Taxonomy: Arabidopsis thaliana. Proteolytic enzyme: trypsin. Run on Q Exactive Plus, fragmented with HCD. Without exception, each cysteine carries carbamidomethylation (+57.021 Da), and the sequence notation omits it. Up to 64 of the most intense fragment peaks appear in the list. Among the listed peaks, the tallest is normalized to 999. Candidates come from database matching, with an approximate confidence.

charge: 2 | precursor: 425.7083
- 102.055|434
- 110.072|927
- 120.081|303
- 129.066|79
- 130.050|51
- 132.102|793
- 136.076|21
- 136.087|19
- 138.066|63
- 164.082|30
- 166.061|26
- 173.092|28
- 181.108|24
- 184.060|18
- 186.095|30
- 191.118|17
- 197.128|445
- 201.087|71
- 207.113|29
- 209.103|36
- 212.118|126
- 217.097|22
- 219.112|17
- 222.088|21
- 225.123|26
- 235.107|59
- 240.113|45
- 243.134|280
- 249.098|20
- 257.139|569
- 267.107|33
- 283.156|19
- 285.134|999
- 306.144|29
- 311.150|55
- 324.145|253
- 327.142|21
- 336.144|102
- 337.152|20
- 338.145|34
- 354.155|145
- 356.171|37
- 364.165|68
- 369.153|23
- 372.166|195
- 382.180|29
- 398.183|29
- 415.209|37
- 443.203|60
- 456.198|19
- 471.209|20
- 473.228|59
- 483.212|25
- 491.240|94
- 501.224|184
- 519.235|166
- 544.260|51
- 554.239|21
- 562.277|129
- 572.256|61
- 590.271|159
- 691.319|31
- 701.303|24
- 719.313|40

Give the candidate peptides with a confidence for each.
HFSFAEI
Probability: 0.95
Not ruled out: none in contention

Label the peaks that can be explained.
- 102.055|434 Imm-E
- 110.072|927 Imm-H
- 120.081|303 Imm-F
- 129.066|79 ?
- 130.050|51 ?
- 132.102|793 y1
- 136.076|21 ?
- 136.087|19 ?
- 138.066|63 ?
- 164.082|30 ?
- 166.061|26 ?
- 173.092|28 internal-AE-CO
- 181.108|24 ?
- 184.060|18 ?
- 186.095|30 ?
- 191.118|17 internal-FA-CO
- 197.128|445 ?
- 201.087|71 internal-AE
- 207.113|29 internal-FS-CO
- 209.103|36 ?
- 212.118|126 ?
- 217.097|22 internal-FS-H2O
- 219.112|17 internal-FA
- 222.088|21 ?
- 225.123|26 ?
- 235.107|59 internal-FS
- 240.113|45 ?
- 243.134|280 y2-H2O
- 249.098|20 ?
- 257.139|569 a2
- 267.107|33 ?
- 283.156|19 ?
- 285.134|999 b2
- 306.144|29 internal-SFA
- 311.150|55 ?
- 324.145|253 ?
- 327.142|21 ?
- 336.144|102 ?
- 337.152|20 ?
- 338.145|34 ?
- 354.155|145 b3-H2O
- 356.171|37 ?
- 364.165|68 ?
- 369.153|23 ?
- 372.166|195 b3
- 382.180|29 ?
- 398.183|29 ?
- 415.209|37 ?
- 443.203|60 ?
- 456.198|19 ?
- 471.209|20 ?
- 473.228|59 ?
- 483.212|25 ?
- 491.240|94 a4
- 501.224|184 b4-H2O
- 519.235|166 b4
- 544.260|51 ?
- 554.239|21 ?
- 562.277|129 a5
- 572.256|61 b5-H2O
- 590.271|159 b5
- 691.319|31 a6
- 701.303|24 b6-H2O
- 719.313|40 b6

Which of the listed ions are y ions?
y1.